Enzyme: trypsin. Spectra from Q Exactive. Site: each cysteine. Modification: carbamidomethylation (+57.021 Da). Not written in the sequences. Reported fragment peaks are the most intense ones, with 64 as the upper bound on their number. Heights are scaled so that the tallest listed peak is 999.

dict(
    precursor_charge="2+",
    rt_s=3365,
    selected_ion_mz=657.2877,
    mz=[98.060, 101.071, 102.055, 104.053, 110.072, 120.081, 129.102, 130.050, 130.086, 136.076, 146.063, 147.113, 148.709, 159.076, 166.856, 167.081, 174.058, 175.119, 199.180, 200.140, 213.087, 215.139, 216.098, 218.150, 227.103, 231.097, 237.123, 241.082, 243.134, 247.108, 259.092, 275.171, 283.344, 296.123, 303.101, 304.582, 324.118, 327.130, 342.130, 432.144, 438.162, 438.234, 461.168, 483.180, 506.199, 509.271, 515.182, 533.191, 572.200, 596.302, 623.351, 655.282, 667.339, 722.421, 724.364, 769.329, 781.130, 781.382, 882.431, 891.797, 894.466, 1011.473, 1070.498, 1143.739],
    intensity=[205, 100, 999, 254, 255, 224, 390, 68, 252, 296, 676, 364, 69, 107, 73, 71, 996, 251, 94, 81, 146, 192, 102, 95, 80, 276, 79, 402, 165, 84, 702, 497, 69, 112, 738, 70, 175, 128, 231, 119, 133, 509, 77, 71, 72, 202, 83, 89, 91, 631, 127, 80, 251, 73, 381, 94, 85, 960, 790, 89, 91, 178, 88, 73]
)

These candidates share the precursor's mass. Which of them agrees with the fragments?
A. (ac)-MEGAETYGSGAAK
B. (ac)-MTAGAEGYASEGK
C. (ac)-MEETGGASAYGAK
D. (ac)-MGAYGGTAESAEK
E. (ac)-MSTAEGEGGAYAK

C, (ac)-MEETGGASAYGAK. Compare the matched b and y ions: 5 for A, 2 for B, 15 for C, 2 for D and 4 for E.

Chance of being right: 0.99
Peaks accounted for: 102.06 imm E, 174.06 b1, 781.38 y9, 882.43 y10, 303.10 b2, 259.09 internal-EE, 146.06 a1, 596.30 y6, 438.23 y4, 275.17 y3, 241.08 internal-EE-H2O, 129.10 y1-H2O, 724.36 y8, 147.11 y1, 136.08 imm Y, 231.10 internal-ET, 104.05 imm M, 130.09 y1-NH3, 667.34 y7, 509.27 y5, 1011.47 y11, 213.09 internal-ET-H2O, 432.14 b3, 159.08 internal-TG, 216.10 internal-TGG, 218.15 y2, 572.20 b5-H2O, 533.19 b4, 515.18 b4-H2O, 200.14 y2-H2O